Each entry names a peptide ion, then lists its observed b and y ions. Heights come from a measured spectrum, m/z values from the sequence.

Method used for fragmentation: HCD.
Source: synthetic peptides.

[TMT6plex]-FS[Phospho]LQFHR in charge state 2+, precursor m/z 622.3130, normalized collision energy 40
175.119/100 <y1>
312.178/16 <y2>
377.239/27 <b1>
459.246/12 <y3>
544.237/3 <b2>
587.305/8 <y4>
700.389/14 <y5>
785.380/4 <b4>

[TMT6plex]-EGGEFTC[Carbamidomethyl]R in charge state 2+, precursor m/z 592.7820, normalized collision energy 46
175.119/57 <y1>
335.150/13 <y2>
359.213/22 <b1>
416.234/9 <b2>
436.197/7 <y3>
473.256/31 <b3>
583.266/19 <y4>
602.298/100 <b4>
712.308/2 <y5>
749.367/21 <b5>
769.330/3 <y6>
826.351/23 <y7>
850.414/4 <b6>

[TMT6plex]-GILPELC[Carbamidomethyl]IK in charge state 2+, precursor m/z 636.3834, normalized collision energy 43
147.113/23 <y1>
260.197/12 <y2>
287.192/12 <b1>
400.276/51 <b2>
420.228/9 <y3>
513.360/100 <b3>
533.312/3 <y4>
610.413/3 <b4>
739.455/70 <b5>
759.407/3 <y6>
852.539/17 <b6>
985.575/2 <y8>
1012.570/4 <b7>

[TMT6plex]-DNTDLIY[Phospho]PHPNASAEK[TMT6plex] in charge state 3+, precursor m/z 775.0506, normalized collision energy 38
345.197/16 <b1>
376.276/45 <y1>
459.240/7 <b2>
473.264/20 <y7 2+>
505.318/23 <y2>
541.793/7 <y8 2+>
560.288/7 <b3>
576.355/24 <y3>
590.320/10 <y9 2+>
663.387/32 <y4>
675.315/86 <b4>
689.816/16 <b9 2+>
711.834/4 <y10 2+>
734.425/29 <y5>
788.399/84 <b5>
795.364/7 <b11 2+>
824.919/2 <y12 2+>
830.882/3 <b12 2+>
848.468/23 <y6>
901.483/56 <b6>
945.520/100 <y7>
1082.579/4 <y8>
1144.512/34 <b7>
1179.632/7 <y9>
1378.624/3 <b9>

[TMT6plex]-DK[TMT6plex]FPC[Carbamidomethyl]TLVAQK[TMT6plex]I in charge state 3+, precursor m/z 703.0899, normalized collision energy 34
132.102/2 <y1>
345.197/26 <b1>
351.731/14 <b2 2+>
425.265/37 <b3 2+>
473.792/7 <b4 2+>
489.360/28 <y2>
553.807/37 <b5 2+>
604.331/80 <b6 2+>
617.418/30 <y3>
629.873/6 <y9 2+>
660.873/100 <b7 2+>
688.456/86 <y4>
710.407/73 <b8 2+>
745.926/33 <b9 2+>
787.524/38 <y5>
809.955/8 <b10 2+>
849.523/11 <b3>
882.036/7 <y11 2+>
900.608/12 <y6>
946.576/2 <b4>
1001.656/8 <y7>
1106.607/2 <b5>
1161.686/4 <y8>
1207.655/2 <b6>
1258.739/11 <y9>
1320.739/3 <b7>
1419.807/4 <b8>
1490.844/2 <b9>

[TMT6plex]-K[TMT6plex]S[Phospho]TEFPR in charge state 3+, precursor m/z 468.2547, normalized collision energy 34
175.119/95 <y1>
272.172/53 <y2>
294.218/81 <b1 2+>
377.717/39 <b2 2+>
419.240/100 <y3>
492.762/58 <b4 2+>
548.283/24 <y4>
566.296/73 <b5 2+>
649.330/63 <y5>

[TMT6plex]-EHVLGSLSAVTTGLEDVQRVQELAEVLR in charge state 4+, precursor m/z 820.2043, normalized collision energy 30
175.119/6 <y1>
354.716/6 <b4 2+>
383.226/10 <b5 2+>
426.742/23 <b6 2+>
483.285/14 <b7 2+>
496.272/8 <b2>
526.801/23 <b8 2+>
562.319/22 <b9 2+>
595.340/11 <b3>
611.853/16 <b10 2+>
662.377/12 <b11 2+>
708.424/8 <b4>
720.420/14 <y12 2+>
777.934/7 <y13 2+>
797.954/4 <b14 2+>
842.455/12 <y14 2+>
852.478/7 <b6>
898.997/12 <y15 2+>
927.508/60 <y16 2+>
965.562/6 <b7>
969.523/4 <b17 2+>
978.031/50 <y17 2+>
1028.555/100 <y18 2+>
1078.089/36 <y19 2+>
1113.608/26 <y20 2+>
1157.124/45 <y21 2+>
1213.666/6 <y22 2+>
1222.699/5 <b10>
1285.693/6 <y24 2+>

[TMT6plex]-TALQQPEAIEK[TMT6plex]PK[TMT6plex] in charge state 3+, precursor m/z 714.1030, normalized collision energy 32
331.218/18 <b1>
376.276/11 <y1>
402.255/30 <b2>
415.797/40 <y3 2+>
473.328/100 <y2>
480.318/21 <y4 2+>
515.339/41 <b3>
536.860/16 <y5 2+>
572.379/35 <y6 2+>
636.900/3 <y7 2+>
643.398/51 <b4>
685.426/89 <y8 2+>
749.456/15 <y9 2+>
771.456/80 <b5>
813.485/16 <y10 2+>
830.586/15 <y3>
834.490/74 <b11 2+>
870.027/15 <y11 2+>
883.017/3 <b12 2+>
905.546/14 <y12 2+>
959.629/26 <y4>
997.552/15 <b7>
1068.589/17 <b8>
1072.713/13 <y5>
1143.750/11 <y6>
1181.673/7 <b9>
1272.793/4 <y7>
1310.715/13 <b10>
1369.846/29 <y8>
1497.904/3 <y9>

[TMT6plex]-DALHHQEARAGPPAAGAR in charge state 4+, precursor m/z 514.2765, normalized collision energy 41
175.119/23 <y1>
246.156/2 <y2>
271.656/5 <y6 2+>
303.178/5 <y3>
320.182/7 <y7 2+>
333.692/3 <b4 2+>
345.197/27 <b1>
374.215/10 <y4>
402.222/6 <b5 2+>
416.234/73 <b2>
429.897/3 <b9 3+>
445.252/9 <y5>
463.576/21 <y14 3+>
466.251/4 <b6 2+>
472.583/7 <b11 3+>
497.781/35 <y11 2+>
504.934/6 <b12 3+>
509.263/5 <y15 3+>
529.318/100 <b3>
530.772/7 <b7 2+>
537.285/2 <b13 3+>
542.305/35 <y6>
560.964/4 <b14 3+>
562.302/34 <y12 2+>
566.291/4 <b8 2+>
603.650/2 <b16 3+>
626.331/79 <y13 2+>
627.329/22 <b17 3+>
639.357/17 <y7>
666.377/41 <b4>
694.861/33 <y14 2+>
696.379/17 <y8>
708.371/5 <b11 2+>
763.390/5 <y15 2+>
767.416/16 <y9>
803.436/4 <b5>

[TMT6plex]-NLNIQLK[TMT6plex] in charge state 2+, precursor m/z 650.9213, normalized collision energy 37
344.213/92 <b1>
376.276/79 <y1>
457.297/45 <b2>
489.360/52 <y2>
571.340/100 <b3>
617.418/60 <y3>
684.424/46 <b4>
730.502/30 <y4>
812.483/65 <b5>
844.545/38 <y5>
925.567/28 <b6>
957.629/24 <y6>

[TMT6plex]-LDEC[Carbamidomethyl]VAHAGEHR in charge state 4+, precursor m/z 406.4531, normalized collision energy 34
156.593/2 <y2 2+>
175.119/21 <y1>
236.117/3 <y6 3+>
249.625/1 <y4 2+>
259.797/2 <y7 3+>
285.143/2 <y5 2+>
292.819/1 <y8 3+>
312.178/33 <y2>
343.254/31 <b1>
346.163/1 <y9 3+>
353.673/59 <y6 2+>
389.191/33 <y7 2+>
438.725/15 <y8 2+>
441.220/3 <y3>
458.281/100 <b2>
498.242/35 <y4>
518.741/7 <y9 2+>
569.279/71 <y5>
587.324/33 <b3>
706.338/12 <y6>
747.354/8 <b4>
777.375/9 <y7>

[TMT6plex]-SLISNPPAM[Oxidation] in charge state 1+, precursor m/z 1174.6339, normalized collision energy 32
166.053/2 <y1>
317.202/10 <b1>
334.143/7 <y3>
430.286/36 <b2>
431.196/69 <y4>
543.370/40 <b3>
545.239/2 <y5>
630.402/42 <b4>
744.445/100 <b5>
841.498/17 <b6>
1009.588/6 <b8>

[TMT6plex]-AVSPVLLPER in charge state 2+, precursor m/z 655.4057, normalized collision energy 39
175.119/100 <y1>
301.207/90 <b1>
304.162/2 <y2>
400.276/58 <b2>
401.214/43 <y3>
412.255/1 <y7 2+>
487.308/60 <b3>
514.298/14 <y4>
584.361/2 <b4>
627.382/11 <y5>
683.429/74 <b5>
726.451/4 <y6>
796.513/65 <b6>
823.504/30 <y7>
909.597/26 <b7>
910.536/33 <y8>
1009.604/22 <y9>